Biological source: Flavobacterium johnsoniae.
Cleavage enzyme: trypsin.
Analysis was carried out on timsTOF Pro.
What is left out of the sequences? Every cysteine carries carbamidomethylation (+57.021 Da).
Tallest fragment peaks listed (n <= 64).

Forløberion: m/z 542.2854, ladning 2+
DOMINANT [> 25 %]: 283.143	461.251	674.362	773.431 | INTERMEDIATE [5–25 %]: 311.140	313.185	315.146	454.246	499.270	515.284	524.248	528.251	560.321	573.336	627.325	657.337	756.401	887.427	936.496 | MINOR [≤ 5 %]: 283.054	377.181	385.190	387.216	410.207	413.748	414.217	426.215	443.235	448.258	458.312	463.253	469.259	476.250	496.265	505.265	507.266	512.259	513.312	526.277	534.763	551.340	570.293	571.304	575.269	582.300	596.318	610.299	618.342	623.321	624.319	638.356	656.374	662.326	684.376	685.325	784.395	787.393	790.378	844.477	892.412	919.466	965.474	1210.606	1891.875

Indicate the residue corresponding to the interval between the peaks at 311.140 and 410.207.
Observed 99.067, residue mass 99.068, matched to valine (V).

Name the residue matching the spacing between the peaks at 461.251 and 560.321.
Spacing 99.070 -> valine (V), residue mass 99.068.

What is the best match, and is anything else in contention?
1) FYVNVWQK [firm]

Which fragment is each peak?
a2 283.14, b2 311.14, int. VNV 313.19, int. WQ 315.15, int. YVN 377.18, y6++ 387.22, b3 410.21, int. VWQ 414.22, y3 461.25, int. YVNV 476.25, int. VNVW 499.27, b4 524.25, y4 560.32, b5 623.32, y5-NH3 657.34, y5 674.36, y6-NH3 756.40, y6 773.43, y7-NH3 919.47, y7 936.50

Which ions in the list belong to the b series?
b2, b3, b4 and b5.

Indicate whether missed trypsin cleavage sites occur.
There are none.

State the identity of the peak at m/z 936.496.
The ion y7 accounts for m/z 936.496: the last 7 residues (YVNVWQK), charge 1+.